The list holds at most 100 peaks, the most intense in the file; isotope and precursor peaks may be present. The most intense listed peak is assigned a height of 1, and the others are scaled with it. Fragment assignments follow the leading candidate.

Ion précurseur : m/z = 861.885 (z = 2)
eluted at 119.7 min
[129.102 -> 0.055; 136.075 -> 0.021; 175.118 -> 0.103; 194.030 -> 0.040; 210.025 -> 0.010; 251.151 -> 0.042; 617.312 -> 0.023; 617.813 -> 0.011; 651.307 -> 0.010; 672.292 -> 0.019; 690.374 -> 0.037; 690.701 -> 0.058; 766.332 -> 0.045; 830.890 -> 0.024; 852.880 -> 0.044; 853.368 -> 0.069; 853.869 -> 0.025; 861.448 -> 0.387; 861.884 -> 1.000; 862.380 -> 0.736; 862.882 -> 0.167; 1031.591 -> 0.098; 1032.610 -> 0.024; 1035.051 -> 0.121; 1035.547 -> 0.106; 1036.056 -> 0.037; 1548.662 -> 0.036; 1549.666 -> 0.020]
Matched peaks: y1 175.118, y11²⁺ 672.292, b2 251.151, b6 651.307, b7 766.332, b13 1548.662, precursor-H2O²⁺ 852.880, precursor-NH3²⁺ 853.368, precursor²⁺ 861.884, precursor-NH3²⁺+i 853.869, precursor²⁺+i 862.380, precursor²⁺+2i 862.882, b13+i 1549.666
Match: HLEVGDDFRFGC[+57.0215]DR
Certainty: good
Modifications: carbamidomethylation on C12
Elemental formula: C73H107N23O24S
Theoretical neutral mass: 1721.7580 Da
Bond coverage: 5 of 13
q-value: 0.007
Organism: Pseudomonas putida
Observed mass: 1721.755 Da
Order not fixed by the main ion series: H1-L2, V4-D6, F8-D13

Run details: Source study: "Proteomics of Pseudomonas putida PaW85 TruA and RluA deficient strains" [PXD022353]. Taxonomy: Pseudomonas putida KT2440. The sample: strain: PaW85 (KT2440 isogenic); material: whole cells; genotype: wild type; medium: M9 glucose + casamino acids; time: mid-log phase. Digestion enzyme: trypsin. What were the spectra measured on? LTQ Orbitrap XL.